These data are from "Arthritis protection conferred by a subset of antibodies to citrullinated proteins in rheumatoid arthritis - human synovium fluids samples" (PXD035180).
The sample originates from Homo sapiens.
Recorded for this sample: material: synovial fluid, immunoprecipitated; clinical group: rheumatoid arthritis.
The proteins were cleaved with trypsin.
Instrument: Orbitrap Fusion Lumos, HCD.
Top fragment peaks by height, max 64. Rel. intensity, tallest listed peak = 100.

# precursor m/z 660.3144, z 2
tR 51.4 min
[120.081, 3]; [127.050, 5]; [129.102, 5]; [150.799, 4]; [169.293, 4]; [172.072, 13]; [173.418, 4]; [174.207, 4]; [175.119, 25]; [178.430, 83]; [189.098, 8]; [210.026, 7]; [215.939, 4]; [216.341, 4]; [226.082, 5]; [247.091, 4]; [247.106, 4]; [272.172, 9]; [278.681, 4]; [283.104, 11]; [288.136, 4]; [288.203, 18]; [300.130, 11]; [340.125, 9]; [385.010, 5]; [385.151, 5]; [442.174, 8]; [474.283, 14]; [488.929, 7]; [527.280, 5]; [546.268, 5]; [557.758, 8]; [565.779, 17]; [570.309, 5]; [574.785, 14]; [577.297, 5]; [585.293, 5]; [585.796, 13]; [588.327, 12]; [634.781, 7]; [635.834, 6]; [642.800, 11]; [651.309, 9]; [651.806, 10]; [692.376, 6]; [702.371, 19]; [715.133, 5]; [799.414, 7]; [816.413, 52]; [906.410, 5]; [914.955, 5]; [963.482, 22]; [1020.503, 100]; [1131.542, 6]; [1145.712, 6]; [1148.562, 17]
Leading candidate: GNQGFNNNWLR
Chance of being right: 0.99
Other contenders: nothing close
Modified residues: none; Monoisotopic mass: 1318.6167 Da; Precursor error: -1.8 ppm; Cleavages seen: 9 of 10; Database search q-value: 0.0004; Organism: Homo sapiens
Explained peaks: 120.081 [immonium F]; 172.072 [b2]; 175.119 [y1]; 283.104 [b3-NH3]; 288.203 [y2]; 300.130 [b3]; 340.125 [b4-NH3]; 474.283 [y3]; 574.785 [y9²⁺]; 588.327 [y4]; 651.309 [precursor-H2O²⁺]; 651.806 [precursor-NH3²⁺]; 702.371 [y5]; 816.413 [y6]; 963.482 [y7]; 1020.503 [y8]; 1131.542 [y9-NH3]; 1148.562 [y9]